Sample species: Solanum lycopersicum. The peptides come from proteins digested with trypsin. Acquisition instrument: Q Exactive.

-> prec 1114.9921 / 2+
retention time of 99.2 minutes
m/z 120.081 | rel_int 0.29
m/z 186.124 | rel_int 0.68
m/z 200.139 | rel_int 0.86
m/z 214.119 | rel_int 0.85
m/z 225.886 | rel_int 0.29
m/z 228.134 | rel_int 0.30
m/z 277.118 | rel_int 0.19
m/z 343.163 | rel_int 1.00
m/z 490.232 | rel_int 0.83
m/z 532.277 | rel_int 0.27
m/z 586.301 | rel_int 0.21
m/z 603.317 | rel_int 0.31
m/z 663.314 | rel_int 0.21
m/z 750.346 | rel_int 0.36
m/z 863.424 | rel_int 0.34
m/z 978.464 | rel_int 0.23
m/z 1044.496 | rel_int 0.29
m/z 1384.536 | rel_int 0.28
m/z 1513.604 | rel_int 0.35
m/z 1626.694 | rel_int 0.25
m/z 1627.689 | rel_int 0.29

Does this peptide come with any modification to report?
Yes. Present: carbamidomethylation on C8.

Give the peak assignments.
532.277 is y4+; 663.314 is y5+; 750.346 is y6+; 863.424 is y7+; 978.464 is y8+; 1384.536 is y11+; 1513.604 is y12+; 1626.694 is y13+; 214.119 is b2+; 343.163 is b3+; 490.232 is b4+; 603.317 is b5+; 186.124 is a2+; 277.118 is internal-EF; 120.081 is imm. F; 1627.689 is y13+ 13C

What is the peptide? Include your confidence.
1. NVEFLIEC(cam)MDDLSMEQQK (0.99)

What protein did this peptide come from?
Eukaryotic translation initiation factor 3 subunit H (A0A3Q7I968), residues 735 to 752; number of other genes with the same peptide: 1.